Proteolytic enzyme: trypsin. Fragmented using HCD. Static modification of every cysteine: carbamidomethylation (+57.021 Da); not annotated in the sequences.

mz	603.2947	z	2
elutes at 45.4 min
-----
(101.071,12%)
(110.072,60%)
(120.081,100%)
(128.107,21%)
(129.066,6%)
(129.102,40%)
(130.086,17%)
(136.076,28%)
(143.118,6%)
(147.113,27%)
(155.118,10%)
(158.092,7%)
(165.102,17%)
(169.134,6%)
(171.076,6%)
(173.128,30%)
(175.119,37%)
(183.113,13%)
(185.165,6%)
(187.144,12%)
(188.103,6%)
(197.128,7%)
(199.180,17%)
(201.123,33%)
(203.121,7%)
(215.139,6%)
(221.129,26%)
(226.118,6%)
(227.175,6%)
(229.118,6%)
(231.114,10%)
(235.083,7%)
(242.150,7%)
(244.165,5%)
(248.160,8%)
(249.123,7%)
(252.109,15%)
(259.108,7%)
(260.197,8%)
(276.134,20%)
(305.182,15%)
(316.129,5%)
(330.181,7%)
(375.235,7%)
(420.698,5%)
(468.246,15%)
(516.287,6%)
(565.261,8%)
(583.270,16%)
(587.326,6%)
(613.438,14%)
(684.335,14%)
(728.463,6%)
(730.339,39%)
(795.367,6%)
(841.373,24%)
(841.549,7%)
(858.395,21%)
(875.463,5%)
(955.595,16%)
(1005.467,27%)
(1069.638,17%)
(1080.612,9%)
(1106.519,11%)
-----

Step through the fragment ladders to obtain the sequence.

Charge 2+ and m/z 603.2947 put the neutral mass of the precursor at 1204.575 Da.

The y series goes from the C-terminus, and its starting value is water plus a proton (19.018):
y1 147.113: +128.095 = K
y2 248.160: +101.047 = T
y3 305.182: +57.022 = G
y4 468.246: +163.064 = Y
y5 583.270: +115.024 = maybe D
y6 730.339: +147.069 = F
y7 858.395: +128.056 = Q
y8 1005.467: +147.072 = F
y9 1106.519: +101.052 = T
Whole peptide (MH+) minus the last y ion: 99.06 = V

These steps get as far as VTFQF<gap 115.024>YGTK, leaving the gaps open.

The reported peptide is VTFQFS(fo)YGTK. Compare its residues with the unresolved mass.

S(fo) accounts for the 115.024 gap (calc. 115.027).
The peptide's calculated mass is 1204.576 Da.

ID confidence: 90%
Identified fragments:
  101.071 immonium Q
  120.081 immonium F
  129.102 y1-H2O
  130.086 y1-NH3
  136.076 immonium Y
  147.113 y1
  173.128 a2
  183.113 b2-H2O
  201.123 b2
  221.129 internal TF-CO
  231.114 internal TF-H2O
  248.160 y2
  249.123 internal TF
  276.134 internal FQ
  305.182 y3
  330.181 b3-H2O
  420.698 y7-H2O²⁺
  468.246 y4
  565.261 y5-H2O
  583.270 y5
  730.339 y6
  841.373 y7-NH3
  858.395 y7
  1005.467 y8
  1106.519 y9